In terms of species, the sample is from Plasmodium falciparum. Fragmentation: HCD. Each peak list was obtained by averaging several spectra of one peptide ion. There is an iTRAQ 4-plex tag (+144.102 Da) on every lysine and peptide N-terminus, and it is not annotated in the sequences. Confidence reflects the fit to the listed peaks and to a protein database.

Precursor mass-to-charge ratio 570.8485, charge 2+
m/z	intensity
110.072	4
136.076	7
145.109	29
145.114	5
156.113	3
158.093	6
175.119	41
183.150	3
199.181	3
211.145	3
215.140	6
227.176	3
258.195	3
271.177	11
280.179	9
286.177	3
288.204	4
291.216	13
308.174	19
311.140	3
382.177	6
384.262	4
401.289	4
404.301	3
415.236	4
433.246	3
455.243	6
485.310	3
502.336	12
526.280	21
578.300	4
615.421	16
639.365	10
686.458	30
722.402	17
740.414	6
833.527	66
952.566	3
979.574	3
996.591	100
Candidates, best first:
  YFALTLLR (99%)
Intensity explained: 68% | Bonds covered: 7 of 7 | Order not fixed by the main ion series: none
Assigned peaks:
  833.527 y7
  175.119 y1
  686.458 y6
  145.109 whole tag
  526.280 b3
  308.174 b1
  722.402 b5-H2O
  615.421 y5
  502.336 y4
  271.177 y2-NH3
  639.365 b4
  280.179 a1
  136.076 imm(Y)
  455.243 b2
  158.093 y1-NH3
  740.414 b5
  215.140 int. LT
  384.262 y3-NH3
  288.204 y2
  401.289 y3
  286.177 int. ALT
  485.310 y4-NH3
  433.246 int. FALT
  199.181 int. LL-CO
  227.176 int. LL